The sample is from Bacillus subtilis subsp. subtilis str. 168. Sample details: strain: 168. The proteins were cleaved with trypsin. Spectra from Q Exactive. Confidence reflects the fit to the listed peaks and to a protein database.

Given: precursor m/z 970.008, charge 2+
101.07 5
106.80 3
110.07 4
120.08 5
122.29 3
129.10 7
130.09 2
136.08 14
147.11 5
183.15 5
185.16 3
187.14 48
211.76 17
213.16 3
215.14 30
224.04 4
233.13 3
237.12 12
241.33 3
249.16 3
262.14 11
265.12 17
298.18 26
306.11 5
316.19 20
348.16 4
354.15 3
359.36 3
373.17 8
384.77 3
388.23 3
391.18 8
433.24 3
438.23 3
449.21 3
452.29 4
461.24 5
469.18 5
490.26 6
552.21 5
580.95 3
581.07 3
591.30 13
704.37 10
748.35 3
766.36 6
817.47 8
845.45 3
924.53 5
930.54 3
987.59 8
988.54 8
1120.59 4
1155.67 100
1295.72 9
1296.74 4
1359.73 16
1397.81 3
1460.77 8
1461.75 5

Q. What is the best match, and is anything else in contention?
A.
  TITYTGM(ox)PAGILLTVEDK [99%]

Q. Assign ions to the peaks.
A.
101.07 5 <unknown>
106.80 3 <unknown>
110.07 4 <unknown>
120.08 5 <unknown>
122.29 3 <unknown>
129.10 7 <y1-H2O>
130.09 2 <y1-NH3>
136.08 14 <Imm-Y>
147.11 5 <y1>
183.15 5 <unknown>
185.16 3 <unknown>
187.14 48 <a2>
211.76 17 <unknown>
213.16 3 <unknown>
215.14 30 <b2>
224.04 4 <unknown>
233.13 3 <unknown>
237.12 12 <internal-TY-CO>
241.33 3 <unknown>
249.16 3 <unknown>
262.14 11 <y2>
265.12 17 <internal-TY>
298.18 26 <b3-H2O>
306.11 5 <internal-TGM(ox)>
316.19 20 <b3>
348.16 4 <unknown>
354.15 3 <unknown>
359.36 3 <unknown>
373.17 8 <y3-H2O>
384.77 3 <unknown>
388.23 3 <unknown>
391.18 8 <y3>
433.24 3 <unknown>
438.23 3 <unknown>
449.21 3 <unknown>
452.29 4 <internal-PAGIL>
461.24 5 <b4-H2O>
469.18 5 <internal-YTGM(ox)>
490.26 6 <y4>
552.21 5 <unknown>
580.95 3 <unknown>
581.07 3 <unknown>
591.30 13 <y5>
704.37 10 <y6>
748.35 3 <unknown>
766.36 6 <b7-H2O>
817.47 8 <y7>
845.45 3 <unknown>
924.53 5 <unknown>
930.54 3 <y8>
987.59 8 <y9>
988.54 8 <unknown>
1120.59 4 <unknown>
1155.67 100 <y11>
1295.72 9 <y13-CH4SO>
1296.74 4 <unknown>
1359.73 16 <y13>
1397.81 3 <unknown>
1460.77 8 <y14>
1461.75 5 <unknown>

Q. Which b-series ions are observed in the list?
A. b2 and b3.

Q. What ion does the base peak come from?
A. The m/z 1155.67 peak is y11, meaning the last 11 residues (PAGILLTVEDK), charge 1+.